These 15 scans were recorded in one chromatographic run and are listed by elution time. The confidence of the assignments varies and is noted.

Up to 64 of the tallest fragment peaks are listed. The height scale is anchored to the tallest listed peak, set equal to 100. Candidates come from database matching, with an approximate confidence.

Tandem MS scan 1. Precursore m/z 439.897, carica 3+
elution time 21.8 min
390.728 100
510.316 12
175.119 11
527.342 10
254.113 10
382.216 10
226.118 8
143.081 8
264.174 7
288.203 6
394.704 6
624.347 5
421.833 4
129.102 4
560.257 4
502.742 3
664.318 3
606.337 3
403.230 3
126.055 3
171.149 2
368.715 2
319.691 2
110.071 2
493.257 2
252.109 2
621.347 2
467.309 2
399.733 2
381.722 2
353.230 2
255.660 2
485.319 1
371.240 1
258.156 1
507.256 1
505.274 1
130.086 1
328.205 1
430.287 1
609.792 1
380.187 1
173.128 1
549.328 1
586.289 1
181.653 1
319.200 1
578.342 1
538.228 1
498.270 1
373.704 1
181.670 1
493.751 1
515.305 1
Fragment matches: 129.102: y1-H2O | 130.086: y1-NH3 | 258.156: a2 | 507.256: b8²⁺ | 586.289: b10²⁺
Plausible peptides:
* ERREEALETGK - weak, 60%
Neutral mass: 1316.669 Da

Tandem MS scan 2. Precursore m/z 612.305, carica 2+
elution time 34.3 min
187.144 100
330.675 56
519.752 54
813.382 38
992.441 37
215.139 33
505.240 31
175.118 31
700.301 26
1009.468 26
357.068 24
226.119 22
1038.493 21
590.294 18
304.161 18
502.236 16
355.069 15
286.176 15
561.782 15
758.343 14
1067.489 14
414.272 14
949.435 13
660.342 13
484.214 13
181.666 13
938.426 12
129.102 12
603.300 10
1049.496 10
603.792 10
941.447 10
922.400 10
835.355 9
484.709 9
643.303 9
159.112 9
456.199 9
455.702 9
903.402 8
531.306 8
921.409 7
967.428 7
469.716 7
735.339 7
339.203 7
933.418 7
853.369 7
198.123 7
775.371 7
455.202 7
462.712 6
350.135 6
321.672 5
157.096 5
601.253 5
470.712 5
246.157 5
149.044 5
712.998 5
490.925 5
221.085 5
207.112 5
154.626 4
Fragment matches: 175.118: y1 | 187.144: a2 | 215.139: b2 | 286.176: b3 | 321.672: y5-H2O²⁺ | 330.675: y5²⁺ | 350.135: AYD internal | 469.716: y7²⁺ | 505.240: y8²⁺ | 531.306: y4 | 561.782: y9²⁺ | 603.300: precursor-H2O²⁺ | 603.792: precursor-NH3²⁺ | 660.342: y5 | 758.343: y6-NH3 | 775.371: y6 | 921.409: y7-NH3 | 938.426: y7 | 992.441: y8-NH3 | 1009.468: y8 | 1049.496: b9
Plausible peptides:
* TIAYDEEARR - very strong, 99%
Formula: C51H82N16O19
Neutral mass: 1222.595 Da

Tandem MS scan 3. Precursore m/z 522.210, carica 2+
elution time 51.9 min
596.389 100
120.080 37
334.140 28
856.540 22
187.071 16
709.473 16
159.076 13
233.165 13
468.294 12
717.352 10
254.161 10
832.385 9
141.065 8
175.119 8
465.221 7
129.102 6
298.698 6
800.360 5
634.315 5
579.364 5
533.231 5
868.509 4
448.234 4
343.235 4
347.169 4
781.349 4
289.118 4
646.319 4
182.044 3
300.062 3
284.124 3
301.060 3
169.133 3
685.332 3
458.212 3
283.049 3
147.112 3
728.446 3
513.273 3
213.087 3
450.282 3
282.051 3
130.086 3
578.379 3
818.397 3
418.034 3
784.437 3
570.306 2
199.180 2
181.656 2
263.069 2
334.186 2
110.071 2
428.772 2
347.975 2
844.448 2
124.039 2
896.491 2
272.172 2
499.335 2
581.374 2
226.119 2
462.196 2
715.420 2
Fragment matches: 175.119: y1 | 263.069: b2 | 448.234: y3 | 634.315: y4 | 717.352: y5-CH4SO | 781.349: y5
Plausible peptides:
* DM[Oxidation]M[Oxidation]WIC[Carbamidomethyl]R - strong, 90%
Formula: C42H66N12O13S3
Neutral mass: 1042.405 Da
Probable second peptide in the scan: GEFIPRPVK, 2+, precursor 521.81. Ions: 147.112: y1 | 187.071: b2 | 334.140: b3 | 343.235: y3 | 499.335: y4 | 596.389: y5 | 709.473: y6 | 856.540: y7

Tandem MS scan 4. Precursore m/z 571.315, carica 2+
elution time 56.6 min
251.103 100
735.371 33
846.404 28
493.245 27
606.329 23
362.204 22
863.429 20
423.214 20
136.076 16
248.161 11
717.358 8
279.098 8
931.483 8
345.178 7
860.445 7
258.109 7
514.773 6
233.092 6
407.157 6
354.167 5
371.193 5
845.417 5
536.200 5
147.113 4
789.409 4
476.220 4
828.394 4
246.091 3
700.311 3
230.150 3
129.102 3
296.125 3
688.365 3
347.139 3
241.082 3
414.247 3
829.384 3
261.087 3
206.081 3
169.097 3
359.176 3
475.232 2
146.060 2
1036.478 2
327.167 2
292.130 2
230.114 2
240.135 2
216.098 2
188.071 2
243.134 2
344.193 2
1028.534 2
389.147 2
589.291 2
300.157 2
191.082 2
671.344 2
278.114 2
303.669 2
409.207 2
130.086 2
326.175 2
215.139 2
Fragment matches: 514.773: y10²⁺ | 688.365: y6 | 789.409: y7 | 860.445: y8 | 931.483: y9 | 1028.534: y10
Plausible peptides:
* IPAATAEALER - strong, 90%
Formula: C49H84N14O17
Neutral mass: 1140.615 Da
Probable second peptide in the scan: DYQELMNTK, 2+, precursor 571.26. Ions: 147.113: y1 | 248.161: y2 | 279.098: b2 | 362.204: y3 | 407.157: b3 | 493.245: y4 | 536.200: b4 | 606.329: y5 | 735.371: y6 | 863.429: y7

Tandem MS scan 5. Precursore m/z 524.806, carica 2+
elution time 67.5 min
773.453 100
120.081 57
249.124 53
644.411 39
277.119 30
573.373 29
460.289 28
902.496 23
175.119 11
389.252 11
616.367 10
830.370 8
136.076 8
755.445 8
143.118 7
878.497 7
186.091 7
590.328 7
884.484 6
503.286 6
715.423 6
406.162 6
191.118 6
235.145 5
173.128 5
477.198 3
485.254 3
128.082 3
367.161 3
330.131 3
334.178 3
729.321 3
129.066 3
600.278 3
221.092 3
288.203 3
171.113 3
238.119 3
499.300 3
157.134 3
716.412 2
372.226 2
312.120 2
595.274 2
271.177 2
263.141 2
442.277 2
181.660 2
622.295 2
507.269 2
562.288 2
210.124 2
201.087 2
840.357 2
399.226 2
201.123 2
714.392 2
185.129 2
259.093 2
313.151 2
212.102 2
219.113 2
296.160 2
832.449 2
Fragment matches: 136.076: imm. Y | 143.118: a2 | 171.113: b2 | 201.123: y2-NH3 | 334.178: b3 | 503.286: y5 | 616.367: y6 | 714.392: b7-H2O | 715.423: y7 | 878.497: y8 | 884.484: b9-H2O | 902.496: b9
Plausible peptides:
* AVYVIGEVAK - strong, 90%
Formula: C49H81N11O14
Neutral mass: 1047.597 Da
Probable second peptide in the scan: FEEALATIR, 2+, precursor 525.29. Ions: 175.119: y1 | 277.119: b2 | 288.203: y2 | 389.252: y3 | 406.162: b3 | 460.289: y4 | 477.198: b4 | 573.373: y5 | 644.411: y6 | 773.453: y7

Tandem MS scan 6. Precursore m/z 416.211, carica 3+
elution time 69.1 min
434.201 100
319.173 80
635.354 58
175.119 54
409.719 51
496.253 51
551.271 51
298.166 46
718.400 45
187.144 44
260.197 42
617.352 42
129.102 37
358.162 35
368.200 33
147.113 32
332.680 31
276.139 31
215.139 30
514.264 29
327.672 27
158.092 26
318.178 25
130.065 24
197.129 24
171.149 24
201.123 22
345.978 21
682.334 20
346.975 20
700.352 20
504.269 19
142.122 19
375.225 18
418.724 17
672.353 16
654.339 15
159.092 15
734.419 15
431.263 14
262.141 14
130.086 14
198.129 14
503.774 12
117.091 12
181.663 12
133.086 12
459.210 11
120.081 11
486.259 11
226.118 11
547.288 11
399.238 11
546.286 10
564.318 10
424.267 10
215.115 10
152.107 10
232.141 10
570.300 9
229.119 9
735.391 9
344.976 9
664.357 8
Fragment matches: 158.092: y1-NH3 | 159.092: imm. W | 175.119: y1 | 215.115: y2-NH3 | 215.139: a2 | 232.141: y2 | 319.173: y3 | 399.238: b3 | 434.201: y4 | 496.253: b4-H2O | 514.264: b4 | 547.288: y5 | 672.353: a5 | 682.334: b5-H2O | 700.352: b5
Plausible peptides:
* ELRDWLDSGR - very strong, 99%
Formula: C53H83N17O18
Neutral mass: 1245.611 Da
Probable second peptide in the scan: LTLEDLK, 2+, precursor 416.25. Ions: 147.113: y1 | 260.197: y2 | 375.225: y3 | 504.269: y4 | 617.352: y5 | 718.400: y6

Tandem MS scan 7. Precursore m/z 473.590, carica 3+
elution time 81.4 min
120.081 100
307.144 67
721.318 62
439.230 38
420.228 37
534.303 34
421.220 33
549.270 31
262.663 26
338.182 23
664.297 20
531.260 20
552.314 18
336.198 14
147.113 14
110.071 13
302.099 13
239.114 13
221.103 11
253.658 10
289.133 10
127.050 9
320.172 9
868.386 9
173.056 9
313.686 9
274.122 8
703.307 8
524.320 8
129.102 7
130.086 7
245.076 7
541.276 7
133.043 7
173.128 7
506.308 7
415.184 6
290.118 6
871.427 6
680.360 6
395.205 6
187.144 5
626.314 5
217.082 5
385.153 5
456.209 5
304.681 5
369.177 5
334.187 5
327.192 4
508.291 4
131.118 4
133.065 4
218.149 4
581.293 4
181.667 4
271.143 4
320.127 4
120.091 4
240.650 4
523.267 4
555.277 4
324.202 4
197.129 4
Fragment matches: 129.102: y1-H2O | 130.086: y1-NH3 | 147.113: y1 | 218.149: y2 | 456.209: b4 | 555.277: b5 | 581.293: y5 | 626.314: b6 | 680.360: y6
Plausible peptides:
* TPEQVALVEAYAK - strong, 90%
Formula: C64H103N15O21
Neutral mass: 1417.748 Da
Probable second peptide in the scan: SLHTLFGDELC[Carbamidomethyl]K, 3+, precursor 473.90. Ions: 307.144: y2 | 338.182: b3 | 420.228: y3 | 439.230: b4 | 549.270: y4 | 552.314: b5 | 664.297: y5 | 721.318: y6 | 868.386: y7 | 871.427: b8

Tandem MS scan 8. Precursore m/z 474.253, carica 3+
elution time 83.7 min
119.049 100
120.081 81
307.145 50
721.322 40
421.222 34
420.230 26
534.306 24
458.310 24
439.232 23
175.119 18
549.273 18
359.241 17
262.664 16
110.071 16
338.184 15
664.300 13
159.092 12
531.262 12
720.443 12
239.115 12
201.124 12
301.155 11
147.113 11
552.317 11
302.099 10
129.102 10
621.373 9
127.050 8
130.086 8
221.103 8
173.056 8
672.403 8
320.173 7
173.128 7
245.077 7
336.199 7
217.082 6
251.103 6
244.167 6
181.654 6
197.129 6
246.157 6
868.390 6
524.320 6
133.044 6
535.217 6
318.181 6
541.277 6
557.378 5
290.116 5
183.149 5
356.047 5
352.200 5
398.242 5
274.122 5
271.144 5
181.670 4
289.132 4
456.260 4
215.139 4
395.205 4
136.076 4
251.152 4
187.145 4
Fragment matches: 136.076: imm. Y | 175.119: y1 | 246.157: y2 | 251.103: a2 | 359.241: y3 | 458.310: y4 | 535.217: b4 | 557.378: y5 | 672.403: y6
Plausible peptides:
* DYQQITDVVIAR - strong, 90%
Formula: C62H101N17O21
Neutral mass: 1419.737 Da
Probable second peptide in the scan: SLHTLFGDELC[Carbamidomethyl]K, 3+, precursor 473.90. Ions: 147.113: y1 | 201.124: b2 | 307.145: y2 | 338.184: b3 | 420.230: y3 | 439.232: b4 | 549.273: y4 | 552.317: b5 | 664.300: y5 | 721.322: y6 | 868.390: y7

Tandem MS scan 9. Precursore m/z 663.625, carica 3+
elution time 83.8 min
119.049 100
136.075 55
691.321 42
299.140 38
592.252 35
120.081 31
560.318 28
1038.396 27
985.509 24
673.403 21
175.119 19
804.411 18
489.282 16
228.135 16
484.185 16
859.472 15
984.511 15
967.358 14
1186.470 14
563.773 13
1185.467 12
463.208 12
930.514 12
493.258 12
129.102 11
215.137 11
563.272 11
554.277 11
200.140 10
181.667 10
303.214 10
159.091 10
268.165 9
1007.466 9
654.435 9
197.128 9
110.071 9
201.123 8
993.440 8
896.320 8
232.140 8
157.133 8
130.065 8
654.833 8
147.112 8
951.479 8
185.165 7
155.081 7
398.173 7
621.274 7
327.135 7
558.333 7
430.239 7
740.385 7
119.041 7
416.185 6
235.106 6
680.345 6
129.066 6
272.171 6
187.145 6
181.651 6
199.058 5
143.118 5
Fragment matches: 110.071: imm. H | 120.081: imm. F | 175.119: y1 | 232.140: y2 | 463.208: y4 | 484.185: b9²⁺ | 592.252: y5 | 691.321: y6 | 804.411: y7 | 896.320: b8 | 951.479: y8 | 967.358: b9 | 1038.396: b10 | 1185.467: b11 | 1186.470: b11 M+1
Plausible peptides:
* DC[Carbamidomethyl]PEHDAAAAFLVEC[Carbamidomethyl]AGR - very strong, 99%
Formula: C82H125N25O29S2
Neutral mass: 1987.853 Da

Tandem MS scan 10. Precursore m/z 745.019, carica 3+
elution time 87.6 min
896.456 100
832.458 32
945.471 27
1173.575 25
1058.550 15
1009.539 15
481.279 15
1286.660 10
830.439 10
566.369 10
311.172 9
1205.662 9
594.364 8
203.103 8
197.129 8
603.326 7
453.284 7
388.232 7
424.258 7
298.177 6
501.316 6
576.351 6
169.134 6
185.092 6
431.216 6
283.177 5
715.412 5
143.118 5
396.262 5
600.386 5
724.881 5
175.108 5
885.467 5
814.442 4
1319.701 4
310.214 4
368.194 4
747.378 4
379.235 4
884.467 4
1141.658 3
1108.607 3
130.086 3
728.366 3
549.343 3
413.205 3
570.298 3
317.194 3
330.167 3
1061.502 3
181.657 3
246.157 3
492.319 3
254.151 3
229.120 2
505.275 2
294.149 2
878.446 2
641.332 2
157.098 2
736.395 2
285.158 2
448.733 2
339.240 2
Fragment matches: 747.378: y6 | 1061.502: y9
Plausible peptides:
* GYWNRPDSPVANEGWLDTR - weak, 60%
Neutral mass: 2232.035 Da
Probable second peptide in the scan: TTLDLDDDVIAAAR, 2+, precursor 744.88. Ions: 203.103: b2 | 246.157: y2 | 317.194: y3 | 388.232: y4 | 431.216: b4 | 501.316: y5 | 600.386: y6 | 715.412: y7 | 830.439: y8 | 1058.550: y10 | 1173.575: y11 | 1286.660: y12

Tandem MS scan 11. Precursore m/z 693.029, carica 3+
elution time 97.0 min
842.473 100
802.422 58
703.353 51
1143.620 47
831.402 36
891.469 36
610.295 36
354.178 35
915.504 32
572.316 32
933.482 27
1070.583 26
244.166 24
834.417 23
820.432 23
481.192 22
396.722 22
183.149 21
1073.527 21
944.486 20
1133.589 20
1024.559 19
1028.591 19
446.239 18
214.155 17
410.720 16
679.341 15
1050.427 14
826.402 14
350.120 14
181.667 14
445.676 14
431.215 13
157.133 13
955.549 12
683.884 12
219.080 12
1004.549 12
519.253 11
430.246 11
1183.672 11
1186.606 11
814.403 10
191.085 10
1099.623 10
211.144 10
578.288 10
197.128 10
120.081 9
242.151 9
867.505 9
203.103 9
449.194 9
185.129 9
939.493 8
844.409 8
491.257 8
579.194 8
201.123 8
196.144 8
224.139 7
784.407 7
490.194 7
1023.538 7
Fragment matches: 244.166: y2 | 354.178: b8²⁺ | 410.720: b9²⁺ | 430.246: y3 | 446.239: b10²⁺ | 610.295: b7 | 802.422: b9-H2O | 820.432: b9 | 831.402: y7 | 891.469: b10 | 933.482: y18-NH3²⁺ | 944.486: y8 | 1004.549: b11 | 1073.527: y9 | 1133.589: b12 | 1186.606: y10
Plausible peptides:
* HGSTLGGPIAIEIGNTEWPK - strong, 90%
Formula: C93H145N25O29
Neutral mass: 2076.065 Da
Probable second peptide in the scan: M[Oxidation]AMNDVETAALIVGGHTFGK, 3+, precursor 693.34. Ions: 219.080: b2 | 350.120: b3 | 579.194: b5 | 703.353: y7 | 915.504: y9 | 1028.591: y10 | 1050.427: b10 | 1099.623: y11

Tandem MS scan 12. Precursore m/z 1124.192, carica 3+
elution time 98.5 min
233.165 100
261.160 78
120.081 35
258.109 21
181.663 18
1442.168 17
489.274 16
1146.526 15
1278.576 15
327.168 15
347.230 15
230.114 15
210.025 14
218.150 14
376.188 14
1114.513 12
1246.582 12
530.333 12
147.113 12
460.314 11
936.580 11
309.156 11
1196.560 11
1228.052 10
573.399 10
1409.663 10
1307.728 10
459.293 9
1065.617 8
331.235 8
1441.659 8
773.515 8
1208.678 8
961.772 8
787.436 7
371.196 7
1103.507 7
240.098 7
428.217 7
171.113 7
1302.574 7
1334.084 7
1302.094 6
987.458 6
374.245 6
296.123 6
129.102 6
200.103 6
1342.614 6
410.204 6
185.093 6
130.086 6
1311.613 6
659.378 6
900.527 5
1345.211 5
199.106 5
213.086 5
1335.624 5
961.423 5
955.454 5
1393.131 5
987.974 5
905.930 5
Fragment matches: 120.081: imm. F | 129.102: y1-H2O | 130.086: y1-NH3 | 147.113: y1 | 171.113: PT-CO internal | 185.093: DP-CO internal | 199.106: PT internal | 200.103: AQ internal | 213.086: DP internal | 218.150: y2 | 230.114: TQ internal | 233.165: a2 | 240.098: QE-H2O internal | 258.109: QE internal | 261.160: b2 | 309.156: PTQ-H2O internal | 327.168: PTQ internal | 331.235: y3 | 371.196: LQE internal | 374.245: b3 | 376.188: FLD internal | 428.217: PTQT internal | 459.293: y4 | 489.274: b4 | 530.333: y5 | 659.378: y6 | 787.436: y7 | 900.527: y8 | 905.930: y15²⁺ | 987.458: y16²⁺ | 987.974: b16-H2O²⁺ | 1146.526: y19²⁺ | 1228.052: y20²⁺ | 1246.582: y11-NH3 | 1278.576: y21²⁺ | 1334.084: y22-NH3²⁺ | 1342.614: y22²⁺ | 1393.131: y23²⁺ | 1409.663: y24-CH4SO²⁺ | 1441.659: y24²⁺ | 1442.168: y24²⁺ M+1
Plausible peptides:
* LFLDPTQTYSC[Carbamidomethyl]AYFERDDM[Oxidation]TLQEAQIAK - very strong, 99%
Formula: C148H224N36O50S2
Neutral mass: 3369.554 Da

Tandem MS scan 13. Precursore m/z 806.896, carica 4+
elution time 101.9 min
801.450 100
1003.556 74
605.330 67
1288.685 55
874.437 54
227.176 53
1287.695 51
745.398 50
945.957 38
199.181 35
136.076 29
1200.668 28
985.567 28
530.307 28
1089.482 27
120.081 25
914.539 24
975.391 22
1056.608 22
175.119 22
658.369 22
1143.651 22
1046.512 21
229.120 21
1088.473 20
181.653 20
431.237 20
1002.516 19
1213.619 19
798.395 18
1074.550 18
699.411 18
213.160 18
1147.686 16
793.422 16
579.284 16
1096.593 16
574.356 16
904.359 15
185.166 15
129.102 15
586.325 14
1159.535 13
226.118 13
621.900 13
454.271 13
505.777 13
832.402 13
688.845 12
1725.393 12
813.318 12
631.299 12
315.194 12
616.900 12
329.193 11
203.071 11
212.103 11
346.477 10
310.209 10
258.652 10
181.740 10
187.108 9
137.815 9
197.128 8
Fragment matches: 120.081: imm. F | 136.076: imm. Y | 175.119: y1 | 431.237: y4 | 454.271: b4 | 530.307: y5 | 658.369: y6 | 688.845: b12²⁺ | 745.398: y7 | 874.437: y8 | 1074.550: y10 | 1213.619: b11
Plausible peptides:
* DPLKPEVTFADYQVTSTEETVESQVNAAR - strong, 90%
Formula: C139H218N36O52
Neutral mass: 3223.555 Da
Probable second peptide in the scan: LLVSGSAALPVPVFDK, 2+, precursor 806.97. Ions: 227.176: b2 | 605.330: y5 | 699.411: b8 | 801.450: y7 | 914.539: y8 | 1056.608: y10 | 1143.651: y11 | 1200.668: y12 | 1287.695: y13

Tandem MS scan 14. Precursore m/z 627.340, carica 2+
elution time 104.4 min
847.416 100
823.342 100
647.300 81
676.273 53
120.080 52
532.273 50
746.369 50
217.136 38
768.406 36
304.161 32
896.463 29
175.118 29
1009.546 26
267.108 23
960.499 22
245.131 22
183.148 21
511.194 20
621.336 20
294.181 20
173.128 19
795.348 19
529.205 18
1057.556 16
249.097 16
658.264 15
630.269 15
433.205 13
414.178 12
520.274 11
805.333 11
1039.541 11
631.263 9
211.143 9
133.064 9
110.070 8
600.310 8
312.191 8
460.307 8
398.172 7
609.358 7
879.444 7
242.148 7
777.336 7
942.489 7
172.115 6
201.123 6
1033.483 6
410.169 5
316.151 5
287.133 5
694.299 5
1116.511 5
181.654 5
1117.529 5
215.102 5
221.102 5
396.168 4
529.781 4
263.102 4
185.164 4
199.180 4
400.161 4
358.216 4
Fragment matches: 120.080: imm. F | 175.118: y1 | 217.136: a2 | 245.131: b2 | 287.133: y2-NH3 | 304.161: y2 | 358.216: b3 | 621.336: y5 | 768.406: y6 | 879.444: y7-NH3 | 896.463: y7 | 1009.546: y8
Plausible peptides:
* MLIQFGFIER - very strong, 99%
Formula: C59H92N14O14S
Neutral mass: 1252.665 Da
Probable second peptide in the scan: EHFDFFPLTVDVEER, 3+, precursor 627.30. Ions: 267.108: b2 | 414.178: b3 | 433.205: y3 | 529.205: b4 | 532.273: y4 | 647.300: y5 | 676.273: b5 | 746.369: y6 | 823.342: b6 | 847.416: y7 | 960.499: y8 | 1033.483: b8 | 1057.556: y9

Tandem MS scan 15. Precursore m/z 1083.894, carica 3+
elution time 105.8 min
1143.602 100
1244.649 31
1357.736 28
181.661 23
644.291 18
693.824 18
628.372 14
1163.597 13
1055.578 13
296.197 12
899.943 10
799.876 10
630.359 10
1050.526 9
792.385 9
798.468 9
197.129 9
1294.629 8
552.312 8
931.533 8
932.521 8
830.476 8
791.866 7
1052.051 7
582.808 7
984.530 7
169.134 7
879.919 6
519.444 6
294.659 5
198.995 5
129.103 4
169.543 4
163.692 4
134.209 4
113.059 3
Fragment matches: 169.134: PV-CO internal | 197.129: PV internal | 296.197: PVV internal | 552.312: b5 | 630.359: y6 | 830.476: y8 | 931.533: y9 | 1050.526: b11 | 1143.602: y11 | 1163.597: b12 | 1244.649: y12 | 1357.736: y13
Plausible peptides:
* LLTHSPDTAGGLMTSDPVVLTPDTSIAEALAR - strong, 90%
Formula: C140H233N37O49S
Neutral mass: 3248.660 Da

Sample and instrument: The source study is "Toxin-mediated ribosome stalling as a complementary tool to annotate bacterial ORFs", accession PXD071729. The specimen is from Mycobacterium tuberculosis H37Rv. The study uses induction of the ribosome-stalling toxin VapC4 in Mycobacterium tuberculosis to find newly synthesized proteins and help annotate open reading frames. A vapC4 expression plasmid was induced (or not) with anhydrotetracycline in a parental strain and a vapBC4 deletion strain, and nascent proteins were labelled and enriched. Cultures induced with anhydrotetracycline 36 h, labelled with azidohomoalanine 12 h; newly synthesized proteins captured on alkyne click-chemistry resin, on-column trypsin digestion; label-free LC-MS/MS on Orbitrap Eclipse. The proteins had been digested by trypsin. Spectra from Orbitrap Eclipse.